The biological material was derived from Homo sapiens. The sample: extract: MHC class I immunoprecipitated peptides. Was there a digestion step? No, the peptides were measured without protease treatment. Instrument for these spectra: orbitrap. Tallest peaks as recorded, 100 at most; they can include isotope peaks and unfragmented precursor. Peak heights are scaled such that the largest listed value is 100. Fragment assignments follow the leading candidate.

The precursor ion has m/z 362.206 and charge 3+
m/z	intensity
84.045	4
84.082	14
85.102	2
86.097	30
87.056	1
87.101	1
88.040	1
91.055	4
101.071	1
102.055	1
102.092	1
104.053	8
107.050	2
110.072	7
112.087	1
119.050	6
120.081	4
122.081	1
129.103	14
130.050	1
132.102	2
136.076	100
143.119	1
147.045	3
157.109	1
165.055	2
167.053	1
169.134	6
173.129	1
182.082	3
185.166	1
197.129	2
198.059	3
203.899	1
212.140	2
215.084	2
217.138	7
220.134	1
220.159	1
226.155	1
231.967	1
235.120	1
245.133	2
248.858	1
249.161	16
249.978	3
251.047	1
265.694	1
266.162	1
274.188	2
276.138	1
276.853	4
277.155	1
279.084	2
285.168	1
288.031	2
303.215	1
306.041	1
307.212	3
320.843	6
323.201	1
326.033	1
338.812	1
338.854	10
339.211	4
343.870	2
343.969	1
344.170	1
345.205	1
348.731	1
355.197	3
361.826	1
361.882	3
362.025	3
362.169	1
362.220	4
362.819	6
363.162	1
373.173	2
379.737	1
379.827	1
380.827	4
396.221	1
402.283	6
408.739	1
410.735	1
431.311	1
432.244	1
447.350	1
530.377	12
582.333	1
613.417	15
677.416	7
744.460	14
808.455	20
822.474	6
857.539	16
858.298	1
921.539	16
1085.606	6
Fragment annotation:
* 274.188 = y(2) +RV
* 402.283 = y(3) +K
* 530.377 = y(4) +K
* 265.694 = y(4)²⁺
* 677.416 = y(5) +M[+15.9949]
* 339.211 = y(5)²⁺
* 808.455 = y(6) +M
* 921.539 = y(7) +L
* 277.155 = b(2) +YL
* 613.417 = y(5)-CH4SO
* 307.212 = y(5)-CH4SO²⁺
* 744.460 = y(6)-CH4SO
* 396.221 = y(6)-NH3²⁺
* 857.539 = y(7)-CH4SO
* 249.161 = a(2)
* 217.138 = LM-CO internal
* 245.133 = LM internal
* 276.138 = M[+15.9949]K internal
* 279.084 = MM[+15.9949] internal
* 84.082 = K-NH3 immonium
* 86.097 = L/I immonium
* 104.053 = M immonium
* 112.087 = R-NH3 immonium
* 136.076 = Y immonium
* 87.101 = L/I immonium M+1
ID: YLMM[+15.9949]KKRV (near certain)
Chemical formula: C48H85N13O11S2; Theoretical neutral mass: 1083.5933 Da; Matched intensity: 65%; Backbone bonds with an ion: 6 of 7; Taxon: Homo sapiens; Precursor neutral mass: 1083.596 Da